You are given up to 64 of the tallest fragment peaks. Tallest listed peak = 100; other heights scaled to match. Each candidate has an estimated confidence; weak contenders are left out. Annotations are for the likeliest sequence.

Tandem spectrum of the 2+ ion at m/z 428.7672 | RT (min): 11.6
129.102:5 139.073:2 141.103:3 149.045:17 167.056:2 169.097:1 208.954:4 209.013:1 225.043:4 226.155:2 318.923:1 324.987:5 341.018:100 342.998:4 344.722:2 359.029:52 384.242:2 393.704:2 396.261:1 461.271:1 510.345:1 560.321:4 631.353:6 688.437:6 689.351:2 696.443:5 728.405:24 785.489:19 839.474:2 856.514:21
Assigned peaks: 461.271: y5, 688.437: y7 +KV, 344.722: y7(2+), 785.489: y8 +P, 169.097: b2 +AP, 396.261: b4 +KV, 696.443: b7 +KAT, 384.242: b8(2+) +A, 141.103: a2
Proposed peptides:
1. APKVKATAA: probable, 90%
Modified residues: none; Precursor mass error: +2.4 ppm; Intensity explained: 13%; Bonds covered: 5 of 8; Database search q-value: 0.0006; From protein: Cytochrome b-c1 complex subunit 2, mitochondrial (UQCRC2, P22695); Location: 19-27; Organism: Homo sapiens; Measured neutral mass: 855.520 Da

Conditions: Organism: Homo sapiens. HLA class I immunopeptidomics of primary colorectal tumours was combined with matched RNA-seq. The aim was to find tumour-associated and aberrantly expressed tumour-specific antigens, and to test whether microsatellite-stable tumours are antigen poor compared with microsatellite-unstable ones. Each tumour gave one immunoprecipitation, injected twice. The sample: material: primary tumor tissue (large intestine); clinical group: mucinous adenocarcinoma; extract: HLA class I peptides (W6/32 immunoprecipitation). The peptides under study were measured in the absence of a protease digestion step. These spectra were measured on Orbitrap Ascend.